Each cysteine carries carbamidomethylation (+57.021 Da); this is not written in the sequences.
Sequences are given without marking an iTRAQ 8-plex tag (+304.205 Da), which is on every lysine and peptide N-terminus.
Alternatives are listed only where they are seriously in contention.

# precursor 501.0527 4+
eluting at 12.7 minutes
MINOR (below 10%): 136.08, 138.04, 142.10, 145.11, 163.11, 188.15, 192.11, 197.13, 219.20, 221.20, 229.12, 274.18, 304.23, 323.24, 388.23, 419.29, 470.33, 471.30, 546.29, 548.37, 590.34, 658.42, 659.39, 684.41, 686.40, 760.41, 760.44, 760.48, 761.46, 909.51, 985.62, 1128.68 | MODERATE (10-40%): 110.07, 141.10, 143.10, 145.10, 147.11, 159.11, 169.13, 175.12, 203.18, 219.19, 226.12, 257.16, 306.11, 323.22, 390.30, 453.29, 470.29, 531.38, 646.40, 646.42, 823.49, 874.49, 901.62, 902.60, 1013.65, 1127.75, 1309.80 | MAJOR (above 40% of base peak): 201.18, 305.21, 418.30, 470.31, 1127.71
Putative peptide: ILDNNPQKPVVR
Est. probability: 99%
Next best: -
Mods: only the fixed ones
Error: -8.7 ppm
Share of listed intensity explained: 42%
Backbone bonds with an ion: 9 of 11
Measured neutral mass: 2000.182 Da
Ion assignments: y1 = 175.12, y2 = 274.18, y4 = 470.31, y5 = 902.60, y7 = 1127.71, b1 = 418.30, b2 = 531.38, b3 = 646.42, b4 = 760.44, b5 = 874.49, y2-17 = 257.16, y4-17 = 453.29, y6-17 = 1013.65, a1 = 390.30, internal-PQK = 658.42, intact tag = 305.21

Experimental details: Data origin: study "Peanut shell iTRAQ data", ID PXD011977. Sample source (organism): Arachis hypogaea. Recorded for this sample: run type: fraction series; material: shell; extract: high-pH reversed-phase peptide fraction; itraq channels: mixed treatment conditions. The enzyme used for digestion was trypsin. What were the spectra measured on? TripleTOF 5600.